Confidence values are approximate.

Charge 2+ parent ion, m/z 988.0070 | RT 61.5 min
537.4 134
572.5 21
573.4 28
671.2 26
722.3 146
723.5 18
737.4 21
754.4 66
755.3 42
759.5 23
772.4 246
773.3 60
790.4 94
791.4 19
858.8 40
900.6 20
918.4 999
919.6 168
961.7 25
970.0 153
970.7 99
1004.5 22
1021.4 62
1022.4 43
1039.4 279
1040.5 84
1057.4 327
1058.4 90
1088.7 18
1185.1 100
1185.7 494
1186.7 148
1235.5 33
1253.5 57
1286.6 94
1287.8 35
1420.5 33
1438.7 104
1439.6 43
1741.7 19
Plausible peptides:
- EESSQQTPGIPVGQPSLSK[Label:13C(6)]	45%
- EESSQQTPGIPVGQPSISK[Label:13C(6)]	45%
Precursor neutral mass: 1973.999 Da
Fragment ions for the leading candidate:
537.4 134 y5
572.5 21 none
573.4 28 none
671.2 26 b6-H2O
722.3 146 y7
723.5 18 y7+i
737.4 21 none
754.4 66 none
755.3 42 none
759.5 23 none
772.4 246 b7-H2O or y15(2+)
773.3 60 none
790.4 94 b7
791.4 19 b7+i
858.8 40 y17(2+)
900.6 20 y9-H2O
918.4 999 y9
919.6 168 y9+i
961.7 25 none
970.0 153 none
970.7 99 none
1004.5 22 none
1021.4 62 none
1022.4 43 none
1039.4 279 b10-H2O
1040.5 84 none
1057.4 327 b10
1058.4 90 b10+i
1088.7 18 y11
1185.1 100 none
1185.7 494 y12
1186.7 148 y12+i
1235.5 33 b12-H2O
1253.5 57 b12
1286.6 94 y13
1287.8 35 y13+i
1420.5 33 b14-H2O
1438.7 104 b14
1439.6 43 b14+i
1741.7 19 none

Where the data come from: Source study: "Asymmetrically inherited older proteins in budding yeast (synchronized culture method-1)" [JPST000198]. The specimen is from Saccharomyces cerevisiae. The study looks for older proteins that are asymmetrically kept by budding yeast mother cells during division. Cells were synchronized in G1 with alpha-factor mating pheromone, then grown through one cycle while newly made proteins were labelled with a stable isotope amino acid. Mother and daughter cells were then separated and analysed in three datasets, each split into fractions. Experimental condition: material: daughter cells; treatment: alpha-factor synchronization; time: one cell cycle after G1 release; fraction: fraction 3. Protein cleavage by trypsin. Which instrument? LTQ Orbitrap. Fragment m/z values are accurate only to about 0.5.